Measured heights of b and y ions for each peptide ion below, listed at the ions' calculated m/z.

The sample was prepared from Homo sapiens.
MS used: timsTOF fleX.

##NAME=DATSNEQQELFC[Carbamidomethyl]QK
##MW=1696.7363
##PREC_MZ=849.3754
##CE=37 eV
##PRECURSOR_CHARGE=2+
ProductMz;norm. int.;assignment
824.397;0.86;y6
874.354;0.29;b8
952.456;0.68;y7
1003.396;0.18;b9
1080.514;0.45;y8
1116.480;1.00;b10
END

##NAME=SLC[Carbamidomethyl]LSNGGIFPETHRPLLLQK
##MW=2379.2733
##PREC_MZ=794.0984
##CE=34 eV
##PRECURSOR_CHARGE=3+
ProductMz;norm. int.;assignment
732.334;0.50;b7
789.356;0.56;b8
853.491;0.83;y15^2+
867.577;0.12;y7
902.440;0.42;b9
910.513;0.41;y16^2+
954.029;1.00;y17^2+
1010.571;0.68;y18^2+
1090.586;0.66;y19^2+
END

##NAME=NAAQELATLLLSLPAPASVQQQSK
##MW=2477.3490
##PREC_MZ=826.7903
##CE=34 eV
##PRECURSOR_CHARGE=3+
ProductMz;norm. int.;assignment
514.226;0.67;b5
522.278;0.46;y10^2+
698.347;0.35;b7
891.012;0.19;y17^2+
912.479;0.36;b9
972.511;0.74;y9
1025.563;0.54;b10
1043.548;0.09;y10
1047.594;0.16;y20^2+
1138.647;0.30;b11
1140.601;1.00;y11
1253.685;0.38;y12
END

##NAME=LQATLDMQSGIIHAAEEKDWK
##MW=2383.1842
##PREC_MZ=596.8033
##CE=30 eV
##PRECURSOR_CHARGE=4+
ProductMz;norm. int.;assignment
740.385;0.53;b14^2+
834.399;0.44;y6
871.930;1.00;y15^2+
901.445;0.27;b8
905.436;0.11;y7
929.444;0.50;y16^2+
976.473;0.60;y8
985.986;0.61;y17^2+
1036.510;0.14;y18^2+
1113.532;0.25;y9
END

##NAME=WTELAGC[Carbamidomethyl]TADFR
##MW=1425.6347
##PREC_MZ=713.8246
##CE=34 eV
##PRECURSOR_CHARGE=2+
ProductMz;norm. int.;assignment
818.350;0.46;b7
826.351;0.15;y7
897.388;0.39;y8
1010.472;1.00;y9
1139.515;0.54;y10
END

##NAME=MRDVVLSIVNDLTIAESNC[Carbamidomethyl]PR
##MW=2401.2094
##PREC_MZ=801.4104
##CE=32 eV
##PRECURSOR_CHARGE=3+
ProductMz;norm. int.;assignment
833.357;0.43;y7
885.477;0.71;b16^2+
914.513;1.00;b8
946.441;0.90;y8
986.014;0.66;b18^2+
1013.581;0.36;b9
1047.489;0.14;y9
1066.030;0.57;b19^2+
END

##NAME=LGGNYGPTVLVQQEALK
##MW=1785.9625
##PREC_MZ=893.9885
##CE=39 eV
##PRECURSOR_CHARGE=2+
ProductMz;norm. int.;assignment
659.315;0.52;b7
859.431;0.83;b9
928.546;0.92;y8
972.515;0.21;b10
1027.615;1.00;y9
1071.583;0.87;b11
END

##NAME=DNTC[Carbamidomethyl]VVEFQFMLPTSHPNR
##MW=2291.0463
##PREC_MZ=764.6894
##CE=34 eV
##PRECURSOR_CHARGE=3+
ProductMz;norm. int.;assignment
808.406;0.68;y7
818.335;0.60;b7
851.922;0.81;y14^2+
901.456;0.66;y15^2+
921.490;0.13;y8
981.472;1.00;y16^2+
1031.995;0.61;y17^2+
1052.531;0.49;y9
1093.462;0.34;b9
1199.599;0.14;y10
END

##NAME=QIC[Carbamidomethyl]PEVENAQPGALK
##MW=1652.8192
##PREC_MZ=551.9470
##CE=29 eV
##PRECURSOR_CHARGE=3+
ProductMz;norm. int.;assignment
485.308;0.48;y5
727.344;0.16;b6
798.447;0.44;y8
856.387;1.00;b7
927.489;0.92;y9
970.430;0.70;b8
1026.558;0.75;y10
1041.467;0.38;b9
END

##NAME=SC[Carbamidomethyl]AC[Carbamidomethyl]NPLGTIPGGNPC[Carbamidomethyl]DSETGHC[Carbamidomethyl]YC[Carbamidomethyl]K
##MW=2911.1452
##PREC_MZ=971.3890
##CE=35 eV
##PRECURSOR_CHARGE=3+
ProductMz;norm. int.;assignment
860.339;0.38;b8
919.848;0.38;y16^2+
961.387;0.31;b9
976.390;0.49;y17^2+
1026.914;0.49;y18^2+
1055.425;0.41;y19^2+
1074.471;0.21;b10
1160.493;1.00;y21^2+
END

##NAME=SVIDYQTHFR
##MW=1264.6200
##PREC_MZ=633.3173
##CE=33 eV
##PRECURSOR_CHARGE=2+
ProductMz;norm. int.;assignment
578.282;0.09;b5
807.388;0.20;b7
851.416;0.10;y6
944.447;0.26;b8
966.443;1.00;y7
1079.527;0.98;y8
1091.516;0.12;b9
END

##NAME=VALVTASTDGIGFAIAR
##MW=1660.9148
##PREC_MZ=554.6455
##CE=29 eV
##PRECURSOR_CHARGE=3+
ProductMz;norm. int.;assignment
804.473;1.00;y8
915.478;0.24;b10
919.500;0.67;y9
1020.547;0.53;y10
1107.579;0.55;y11
END

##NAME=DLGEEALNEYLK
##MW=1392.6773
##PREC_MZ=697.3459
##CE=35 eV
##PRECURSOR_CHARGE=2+
ProductMz;norm. int.;assignment
842.389;0.26;b8
850.467;0.57;y7
971.432;0.69;b9
979.509;1.00;y8
1108.552;0.51;y9
1134.495;0.51;b10
1165.573;0.24;y10
1247.579;0.26;b11
END